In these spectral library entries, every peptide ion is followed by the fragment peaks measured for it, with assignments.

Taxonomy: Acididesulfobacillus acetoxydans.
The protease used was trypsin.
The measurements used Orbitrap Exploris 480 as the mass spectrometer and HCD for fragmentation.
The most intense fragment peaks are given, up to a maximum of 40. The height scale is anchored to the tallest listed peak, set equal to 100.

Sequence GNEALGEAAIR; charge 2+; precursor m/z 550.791
101.071 20
102.055 18 imm(E)
105.066 26
129.103 86
141.066 38
147.113 16
169.061 37
172.073 23 b2
175.119 39 y1
186.088 46
199.109 28
216.099 27
227.103 38
273.120 33 a3
275.209 29
298.141 18
355.125 16 b4-NH3
520.290 32
580.222 34
586.782 23
616.343 100 y6
623.834 20
624.335 56
624.835 100
729.430 51 y7
745.451 18
759.402 16
763.428 19
764.430 28
765.422 16
800.464 30 y8
844.480 18
858.468 36
945.528 18
950.532 20
1002.552 38
1003.542 18
1020.565 16
1021.559 32
1022.568 35
Confidence: firm, 99%

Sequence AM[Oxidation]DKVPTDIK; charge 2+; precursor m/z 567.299
110.072 15
129.103 42 y1-H2O
130.087 17 y1-NH3
138.056 26
147.113 45 y1
175.120 32
185.094 16
203.104 24
213.088 15
219.081 15 b2
260.198 65 y2
269.108 33
313.153 21
341.147 36
388.249 18
452.279 38
497.276 25 b5-CH4SO
502.278 33
502.801 31
517.348 32
535.297 32 parent-CH4SO^2+
549.311 20
550.282 24
558.320 99
559.311 16
561.270 35 b5
573.326 50 y5
616.420 17
617.425 31
672.397 17 y6
703.451 51
704.453 100
774.485 39
775.489 92
846.521 22
866.490 64
874.405 18 b8
902.551 20
903.550 81
915.518 21 y8
Confidence: firm, 99%

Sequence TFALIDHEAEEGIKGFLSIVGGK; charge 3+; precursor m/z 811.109
129.103 97 y1-H2O
147.115 16 y1
204.135 19 y2
221.130 93 a2
249.125 63 b2
261.157 64 y3
320.162 100 b3
360.227 15 y4
433.249 24 b4
503.310 24 y10^2+
560.345 18 y6
652.882 26 y13^2+
673.423 18 y7
704.720 16 y20^3+
705.050 31 y20^3+ iso1
728.394 29 y21^3+
728.732 83
753.429 18
777.759 23
805.431 21 parent-NH3^3+
817.443 19 y16^2+
877.513 70 y9
878.527 40
885.977 43 y17^2+
899.496 17
927.463 16 b8
943.501 78 y18^2+
943.991 79
974.480 15
981.536 24
1000.042 47 y19^2+
1000.533 93
1005.623 36 y10
1056.566 23 y20^2+
1057.084 36
1092.098 53 y21^2+
1314.593 18
1426.661 32 b13
1427.700 19
2321.442 17
Confidence: firm, 99%